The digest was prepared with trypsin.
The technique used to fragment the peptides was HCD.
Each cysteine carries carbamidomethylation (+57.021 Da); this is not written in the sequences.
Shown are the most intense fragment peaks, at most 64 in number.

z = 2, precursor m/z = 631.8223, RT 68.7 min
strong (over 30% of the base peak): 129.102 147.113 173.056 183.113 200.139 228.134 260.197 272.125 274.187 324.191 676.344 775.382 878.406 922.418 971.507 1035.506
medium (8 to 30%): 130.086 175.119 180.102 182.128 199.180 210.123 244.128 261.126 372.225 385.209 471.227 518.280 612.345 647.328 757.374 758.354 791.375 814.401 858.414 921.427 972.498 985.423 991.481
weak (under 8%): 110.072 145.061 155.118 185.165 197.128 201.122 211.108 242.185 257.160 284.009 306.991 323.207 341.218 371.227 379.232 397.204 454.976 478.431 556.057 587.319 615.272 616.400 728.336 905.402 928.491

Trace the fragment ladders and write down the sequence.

The neutral mass of the precursor (m/z 631.8223, 2+) is 1261.630 Da.

The y series is read from the C-terminus and starts from water plus a proton (19.018):
y1 147.113: +128.095 = K
y2 260.197: +113.084 = L/I
y4 518.280: +258.083 = tentatively E + E
y5 647.328: +129.048 = E
y6 775.382: +128.054 = Q
y7 922.418: +147.036 = M(+15.99)
y8 1035.506: +113.088 = L/I
Remaining mass between the last y ion and MH+: 227.13 = a gap, perhaps A + R, or L/I + N, or Q + V

b fragments, read from the N-terminus, starting with one proton (1.007):
b2 228.134: +227.127 = a gap, perhaps A + R, or L/I + N, or Q + V
b3 341.218: +113.084 = L/I

Result: {227.127}LM[+15.9949]QE{258.083}LK, incomplete where a mass is shown. L is written for L/I.

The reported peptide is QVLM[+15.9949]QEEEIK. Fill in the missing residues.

The gap of 227.127 is QV, calculated 227.127.
The gap of 258.083 is EE, calculated 258.085.
Peptide mass: 1261.622 Da (calculated).

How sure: confident, 99%
Fragment matches: 147.113 y1; 260.197 y2; 518.280 y4; 647.328 y5; 775.382 y6; 922.418 y7; 1035.506 y8; 228.134 b2; 341.218 b3; 129.102 y1-H2O; 130.086 y1-NH3; 242.185 y2-H2O; 371.227 y3-H2O; 757.374 y6-H2O; 758.354 y6-NH3; 905.402 y7-NH3; 971.507 y8-CH4SO; 210.123 b2-H2O; 211.108 b2-NH3; 323.207 b3-H2O; 324.191 b3-NH3; 471.227 b4-NH3; 728.336 b6-NH3; 985.423 b8-H2O; 200.139 a2; 261.126 internal-LM[+15.9949]